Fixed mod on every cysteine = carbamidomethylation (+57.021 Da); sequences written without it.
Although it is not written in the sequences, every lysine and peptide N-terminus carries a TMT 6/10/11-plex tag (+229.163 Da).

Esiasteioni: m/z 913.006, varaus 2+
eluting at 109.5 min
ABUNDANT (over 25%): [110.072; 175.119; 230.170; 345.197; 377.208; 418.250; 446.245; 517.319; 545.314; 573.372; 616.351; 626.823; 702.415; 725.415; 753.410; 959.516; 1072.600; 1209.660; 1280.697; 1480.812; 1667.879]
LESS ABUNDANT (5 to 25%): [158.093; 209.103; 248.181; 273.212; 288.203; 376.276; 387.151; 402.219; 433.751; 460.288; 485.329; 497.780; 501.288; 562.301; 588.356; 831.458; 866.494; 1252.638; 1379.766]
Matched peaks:
mz,ion
175.119,y1
288.203,y2
460.288,y4
573.372,y5
702.415,y6
831.458,y7
959.516,y8
1072.600,y9
1209.660,y10
1280.697,y11
1379.766,y12
1480.812,y13
345.197,b1
446.245,b2
545.314,b3
616.351,b4
753.410,b5
866.494,b6
497.780,b7²⁺
562.301,b8²⁺
1252.638,b9
626.823,b9²⁺
158.093,y1-NH3
418.250,a2
517.319,a3
588.356,a4
725.415,a5
209.103,internal-AH
387.151,internal-QEE
110.072,imm H
230.170,cleaved tag
Sequence: DTVAHIQEELATLR (prob. 99%)
Cleavages seen: 12 of 13 | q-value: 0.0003 | Measured neutral mass: 1823.997 Da | Order not fixed by the main ion series: A11-T12

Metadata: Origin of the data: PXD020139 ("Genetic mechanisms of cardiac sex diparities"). Biological source: Mus musculus. Conditions of this sample: material: heart; mixed conditions: sexes and strains or genotypes in one TMT set; fraction: 3. enzyme=trypsin. Instrument: Q Exactive HF (fragmentation by HCD).